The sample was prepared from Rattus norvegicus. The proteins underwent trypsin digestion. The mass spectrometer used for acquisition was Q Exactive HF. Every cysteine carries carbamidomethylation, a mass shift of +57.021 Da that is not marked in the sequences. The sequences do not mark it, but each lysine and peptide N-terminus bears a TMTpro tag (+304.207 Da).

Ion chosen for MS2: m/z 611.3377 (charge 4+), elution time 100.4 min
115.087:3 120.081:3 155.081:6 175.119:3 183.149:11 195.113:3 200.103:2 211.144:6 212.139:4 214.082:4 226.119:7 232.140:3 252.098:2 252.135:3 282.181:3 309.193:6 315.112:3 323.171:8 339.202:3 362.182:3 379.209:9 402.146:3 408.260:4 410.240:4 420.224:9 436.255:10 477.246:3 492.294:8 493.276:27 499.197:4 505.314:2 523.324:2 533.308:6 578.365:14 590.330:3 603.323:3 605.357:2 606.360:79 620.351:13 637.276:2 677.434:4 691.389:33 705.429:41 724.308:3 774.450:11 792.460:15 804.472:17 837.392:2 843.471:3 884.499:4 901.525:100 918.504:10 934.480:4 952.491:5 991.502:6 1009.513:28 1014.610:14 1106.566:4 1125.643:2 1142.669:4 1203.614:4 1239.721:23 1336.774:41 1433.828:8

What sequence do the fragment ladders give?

The precursor is at m/z 611.3377, its charge is 4+, and its neutral mass is 2441.322 Da.

With water plus a proton (19.018) as the starting point, the y ladder from the C-terminus reads:
y1 175.119: +156.101 = R
y2 232.140: +57.021 = G
y3 379.209: +147.069 = F
y4 492.294: +113.085 = L/I
y5 620.351: +128.057 = Q
y6 691.389: +71.038 = A
y7 804.472: +113.083 = L/I
y8 901.525: +97.053 = P
y9 1014.610: +113.085 = L/I
y10 1142.669: +128.059 = Q
y11 1239.721: +97.052 = P
y12 1336.774: +97.053 = P
y13 1433.828: +97.054 = P
MH+ exceeds the last y ion by 1008.50, corresponding to a gap, left open

b series, N-terminal residue first, counted from a proton (1.007):
b1 436.255: +435.248 = M with the terminal +304.21
b2 493.276: +57.021 = G
b3 606.360: +113.084 = L/I
b4 705.429: +99.069 = V
b5 792.460: +87.031 = S
b6 952.491: +160.031 = C(+57.02)
b7 1009.513: +57.022 = G
b8 1106.566: +97.053 = P
b9 1203.614: +97.048 = P

The peptide that matches is MGLVSCGPPPQLPLAQIFGR, with a calculated mass of 2441.325 Da. These steps cannot tell L from I.

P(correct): 0.99
Fragment matches:
y1+: 175.119
y2+: 232.140
y3+: 379.209
y4+: 492.294
y5+: 620.351
y6+: 691.389
y7+: 804.472
y8+: 901.525
y9+: 1014.610
y10+: 1142.669
y11+: 1239.721
y12+: 1336.774
y13+: 1433.828
b1+: 436.255
b2+: 493.276
b3+: 606.360
b4+: 705.429
b5+: 792.460
b6+: 952.491
b7+: 1009.513
b8+: 1106.566
b9+: 1203.614
y3-NH3+: 362.182
y5-NH3+: 603.323
y8-NH3+: 884.499
y10-NH3+: 1125.643
b5-H2O+: 774.450
b6-H2O+: 934.480
b7-H2O+: 991.502
a1+: 408.260
a3+: 578.365
a4+: 677.434
int(GP): 155.081
int(LP-CO): 183.149
int(PP): 195.113
int(AQ): 200.103
int(LP): 211.144
int(PQ): 226.119
int(GPP): 252.135
int(PLA): 282.181
int(CGP): 315.112
int(PPQ): 323.171
int(PQL): 339.202
int(SCGP): 402.146
int(PLAQ): 410.240
int(PPPQ): 420.224
int(PLAQI): 523.324
int(PPPQL): 533.308
imm. F: 120.081